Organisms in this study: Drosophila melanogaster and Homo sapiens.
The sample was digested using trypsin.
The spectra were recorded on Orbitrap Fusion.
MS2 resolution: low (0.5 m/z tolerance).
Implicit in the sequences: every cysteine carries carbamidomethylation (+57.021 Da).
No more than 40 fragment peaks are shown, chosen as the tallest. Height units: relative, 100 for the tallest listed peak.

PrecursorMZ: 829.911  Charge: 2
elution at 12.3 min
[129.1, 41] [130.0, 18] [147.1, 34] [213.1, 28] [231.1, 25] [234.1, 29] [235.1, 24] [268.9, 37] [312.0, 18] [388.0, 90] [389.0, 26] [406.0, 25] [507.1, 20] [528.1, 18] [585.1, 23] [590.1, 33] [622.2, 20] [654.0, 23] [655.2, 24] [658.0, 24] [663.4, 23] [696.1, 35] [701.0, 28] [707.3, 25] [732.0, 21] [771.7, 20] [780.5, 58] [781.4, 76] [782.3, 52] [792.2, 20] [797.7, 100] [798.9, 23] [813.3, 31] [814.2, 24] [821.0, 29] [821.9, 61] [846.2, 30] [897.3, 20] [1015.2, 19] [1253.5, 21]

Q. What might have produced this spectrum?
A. {"HMHPNPVPGEM(+15.99)AVVK": 0.98}

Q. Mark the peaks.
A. 147.1 -> y1; 846.2 -> y8; 1253.5 -> y12; 268.9 -> b2; 406.0 -> b3; 813.3 -> b7; 622.2 -> b11^2+; 707.3 -> b13^2+; 129.1 -> y1-H2O; 388.0 -> b3-H2O; 696.1 -> b6-H2O or y13^2+; 821.0 -> prec-H2O^2+; 821.9 -> prec-NH3^2+; 389.0 -> b3-H2O M+1

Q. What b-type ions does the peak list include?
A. b2, b3, b7, b11 and b13.

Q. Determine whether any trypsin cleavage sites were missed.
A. Count: 0.

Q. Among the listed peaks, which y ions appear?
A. y1, y8 and y12.